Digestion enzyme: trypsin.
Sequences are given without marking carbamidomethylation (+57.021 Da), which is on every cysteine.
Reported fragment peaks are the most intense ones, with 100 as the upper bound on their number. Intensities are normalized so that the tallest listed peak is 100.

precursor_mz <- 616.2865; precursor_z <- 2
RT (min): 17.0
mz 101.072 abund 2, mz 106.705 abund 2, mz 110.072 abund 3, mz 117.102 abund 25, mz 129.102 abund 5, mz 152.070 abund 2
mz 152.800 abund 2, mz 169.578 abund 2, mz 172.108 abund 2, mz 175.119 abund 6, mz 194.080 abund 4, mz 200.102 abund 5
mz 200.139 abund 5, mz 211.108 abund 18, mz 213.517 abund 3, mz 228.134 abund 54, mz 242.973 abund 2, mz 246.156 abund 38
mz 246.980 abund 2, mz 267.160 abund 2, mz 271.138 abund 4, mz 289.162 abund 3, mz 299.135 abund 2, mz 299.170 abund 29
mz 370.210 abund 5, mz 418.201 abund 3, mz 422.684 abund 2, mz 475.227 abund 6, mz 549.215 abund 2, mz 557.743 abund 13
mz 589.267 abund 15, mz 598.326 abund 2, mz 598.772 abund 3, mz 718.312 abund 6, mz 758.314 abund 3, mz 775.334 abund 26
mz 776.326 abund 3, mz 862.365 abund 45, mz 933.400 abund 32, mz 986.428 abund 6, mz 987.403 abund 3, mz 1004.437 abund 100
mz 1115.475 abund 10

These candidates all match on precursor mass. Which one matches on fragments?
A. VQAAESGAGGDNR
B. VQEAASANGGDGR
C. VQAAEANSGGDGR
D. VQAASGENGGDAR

It is D, VQAASGENGGDAR.

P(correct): 99%
Ions assigned: y(11) 1004.44; b(2) 228.13; y(9) 862.37; y(2) 246.16; y(10) 933.40; b(3) 299.17; y(8) 775.33; b(2)-17 211.11; y(6) 589.27; y(12)-18(2+) 557.74; y(12)-17 1115.48; b(11) 986.43; y(5) 475.23; y(7) 718.31; y(1) 175.12; internal-QA 200.10; a(2) 200.14; b(4) 370.21; internal-QAA 271.14; y(8)-17 758.31; y(4) 418.20; y(11)-17 987.40; internal-QA-28 172.11; imm Q 101.07; y(9)-18(2+) 422.68